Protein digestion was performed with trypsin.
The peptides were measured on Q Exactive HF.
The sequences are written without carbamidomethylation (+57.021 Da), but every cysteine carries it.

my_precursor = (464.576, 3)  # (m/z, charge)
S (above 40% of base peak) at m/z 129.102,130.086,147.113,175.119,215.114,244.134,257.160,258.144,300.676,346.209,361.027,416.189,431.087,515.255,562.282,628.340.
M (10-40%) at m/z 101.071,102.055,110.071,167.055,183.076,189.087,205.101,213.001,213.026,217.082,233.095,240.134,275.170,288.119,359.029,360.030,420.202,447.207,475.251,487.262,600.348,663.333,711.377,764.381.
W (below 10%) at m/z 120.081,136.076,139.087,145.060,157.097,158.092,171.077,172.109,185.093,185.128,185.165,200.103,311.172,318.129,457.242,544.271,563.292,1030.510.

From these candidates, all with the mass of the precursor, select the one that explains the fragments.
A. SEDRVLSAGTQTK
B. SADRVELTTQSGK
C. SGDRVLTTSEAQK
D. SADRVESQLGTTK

Best fit: C

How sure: high, 99%
Peaks accounted for:
ion	m/z
y1-H2O	129.102
b4	416.189
y1	147.113
b5	515.255
b6	628.340
y5	562.282
y3	346.209
y1-NH3	130.086
y2-H2O	257.160
y2-NH3	258.144
y6	663.333
a6	600.348
Imm-Q	101.071
b7-H2O	711.377
a5	487.262
y7	764.381
y2	275.170
Imm-E	102.055
y4	475.251
int(SEA)	288.119
y4-H2O	457.242
int(TSE)	318.129
y5-H2O	544.271
b2	145.060